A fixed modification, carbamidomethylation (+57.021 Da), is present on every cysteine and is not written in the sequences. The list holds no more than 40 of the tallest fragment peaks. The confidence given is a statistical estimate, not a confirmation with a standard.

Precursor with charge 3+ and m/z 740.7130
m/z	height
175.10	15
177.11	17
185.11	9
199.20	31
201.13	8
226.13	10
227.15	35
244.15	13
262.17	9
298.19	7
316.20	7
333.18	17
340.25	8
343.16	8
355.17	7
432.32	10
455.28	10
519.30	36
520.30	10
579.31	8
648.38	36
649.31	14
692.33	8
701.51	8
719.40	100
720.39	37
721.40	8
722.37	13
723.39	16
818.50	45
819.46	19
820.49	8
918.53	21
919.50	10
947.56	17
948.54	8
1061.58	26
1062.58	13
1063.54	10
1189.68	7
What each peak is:
175.10  y1 +R
262.17  y2 +S
333.18  y3 +A
432.32  y4 +V
519.30  y5 +S
648.38  y6 +E
719.40  y7 +A
818.50  y8 +V
947.56  y9 +E
1061.58  y10 +N
1189.68  y11 +Q
227.15  b2 +LL
340.25  b3 +L
455.28  b4 +D
918.53  b8
244.15  y2-H2O
316.20  y3-NH3
199.20  a2
520.30  y5 isotope
649.31  y6 isotope
720.39  y7 isotope
819.46  y8 isotope
919.50  b8 isotope
948.54  y9 isotope
1062.58  y10 isotope
Candidates:
  LLLDSFNDLQNEVAESVASR [almost certain]
Modified residues: none
Elemental formula: C95H154N26O35
Source protein: Uncharacterized protein (Tb08.5H5.720, Q57UI2)
Protein's organism: Trypanosoma brucei
Measured neutral mass: 2219.117 Da
Order taken from the database: S5-D8

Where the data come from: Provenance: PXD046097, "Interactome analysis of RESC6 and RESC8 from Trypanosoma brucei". The origin of the sample is Trypanosoma brucei. Biotin labelling (100 µM, 20 min), mitochondrial isolation, streptavidin bead pulldown, SDS-aided on-bead precipitation and trypsin digestion; nano-LC on a 65 cm CSH C18 column, Orbitrap Fusion Lumos, DDA with HCD and ion trap MS2. For digestion, trypsin was used. The measurements used Orbitrap Fusion Lumos as the mass spectrometer and HCD for fragmentation. MS2 resolution: low (0.5 m/z tolerance).